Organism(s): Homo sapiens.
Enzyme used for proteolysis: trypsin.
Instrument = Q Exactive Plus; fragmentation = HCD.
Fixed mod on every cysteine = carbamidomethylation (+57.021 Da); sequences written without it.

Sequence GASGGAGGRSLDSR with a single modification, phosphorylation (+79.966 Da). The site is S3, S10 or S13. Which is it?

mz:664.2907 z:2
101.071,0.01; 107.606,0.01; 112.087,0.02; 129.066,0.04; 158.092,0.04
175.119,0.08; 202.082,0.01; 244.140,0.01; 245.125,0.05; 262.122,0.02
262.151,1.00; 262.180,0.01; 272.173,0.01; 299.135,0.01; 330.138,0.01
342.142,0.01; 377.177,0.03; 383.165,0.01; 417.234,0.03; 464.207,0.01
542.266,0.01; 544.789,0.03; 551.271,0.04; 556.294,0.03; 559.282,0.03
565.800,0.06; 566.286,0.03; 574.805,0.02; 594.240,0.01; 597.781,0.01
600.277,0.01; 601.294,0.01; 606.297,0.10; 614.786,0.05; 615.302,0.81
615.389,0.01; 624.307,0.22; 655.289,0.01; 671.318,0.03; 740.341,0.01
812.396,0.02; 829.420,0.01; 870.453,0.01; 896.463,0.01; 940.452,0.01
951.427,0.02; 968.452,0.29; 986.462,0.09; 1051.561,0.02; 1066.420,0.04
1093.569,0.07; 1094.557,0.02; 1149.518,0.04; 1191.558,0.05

Checked against y(2) at 262.151, y(3) at 377.177 and b(12) at 1066.420: S10 fits, no fit for S13. b(5) at 330.138, y(8) 2+ at 464.207 and b(9) at 671.318 can be matched with the modification on S10, but not with it on S3. Result: site S10, GASGGAGGRS[+79.9663]LDSR.

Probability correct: 99%
Fragment annotation: 175.119 (y(1)); 262.151 (y(2)); 377.177 (y(3)); 464.207 (y(8) 2+); 129.066 (b(2)); 330.138 (b(5)); 671.318 (b(9)); 1066.420 (b(12)); 158.092 (y(1)-NH3); 244.140 (y(2)-H2O); 245.125 (y(2)-NH3); 559.282 (y(5)-H3PO4); 829.420 (y(8)-H3PO4); 551.271 (y(12)-H3PO4 2+); 383.165 (b(6)-H2O); 740.341 (b(10)-H3PO4); 968.452 (b(12)-H3PO4); 101.071 (a(2)); 615.302 (parent-H3PO4 2+); 655.289 (parent-H2O 2+); 202.082 (internal SGG); 112.087 (imm(R-NH3))